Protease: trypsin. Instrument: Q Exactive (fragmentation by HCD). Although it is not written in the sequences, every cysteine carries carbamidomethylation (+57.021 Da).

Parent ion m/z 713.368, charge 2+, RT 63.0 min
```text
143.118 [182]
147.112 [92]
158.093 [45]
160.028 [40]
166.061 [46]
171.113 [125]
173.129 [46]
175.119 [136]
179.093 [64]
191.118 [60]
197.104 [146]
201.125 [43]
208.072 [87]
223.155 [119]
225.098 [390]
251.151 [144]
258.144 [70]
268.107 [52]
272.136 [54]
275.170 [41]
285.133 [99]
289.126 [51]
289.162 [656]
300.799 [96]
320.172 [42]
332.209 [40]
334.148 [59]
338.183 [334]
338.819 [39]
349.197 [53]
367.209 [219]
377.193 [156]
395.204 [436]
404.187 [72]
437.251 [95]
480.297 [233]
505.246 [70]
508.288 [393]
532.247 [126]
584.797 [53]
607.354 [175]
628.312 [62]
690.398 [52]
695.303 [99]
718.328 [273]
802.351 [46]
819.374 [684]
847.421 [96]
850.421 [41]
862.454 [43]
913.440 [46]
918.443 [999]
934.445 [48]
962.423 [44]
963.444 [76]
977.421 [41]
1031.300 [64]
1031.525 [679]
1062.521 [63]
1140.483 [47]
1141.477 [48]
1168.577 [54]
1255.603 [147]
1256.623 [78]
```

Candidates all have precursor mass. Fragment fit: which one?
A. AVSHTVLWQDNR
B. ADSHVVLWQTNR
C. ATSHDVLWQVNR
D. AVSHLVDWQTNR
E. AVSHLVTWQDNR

Answer: E

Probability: 0.99
Interpreted peaks: 143.12 = a2; 158.09 = y1-NH3; 171.11 = b2; 173.13 = internal VT-CO; 175.12 = y1; 197.10 = internal SH-CO; 201.13 = internal VT; 223.16 = internal HL-CO; 225.10 = internal SH; 251.15 = internal HL; 258.14 = b3; 272.14 = y2-NH3; 289.16 = y2; 320.17 = internal SHL-H2O; 338.18 = internal SHL; 367.21 = a4; 377.19 = b4-H2O; 395.20 = b4; 404.19 = y3; 437.25 = internal VSHL; 508.29 = b5; 532.25 = y4; 584.80 = y9++; 607.35 = b6; 628.31 = y10++; 690.40 = b7-H2O; 718.33 = y5; 802.35 = y6-NH3; 819.37 = y6; 918.44 = y7; 1031.53 = y8; 1168.58 = y9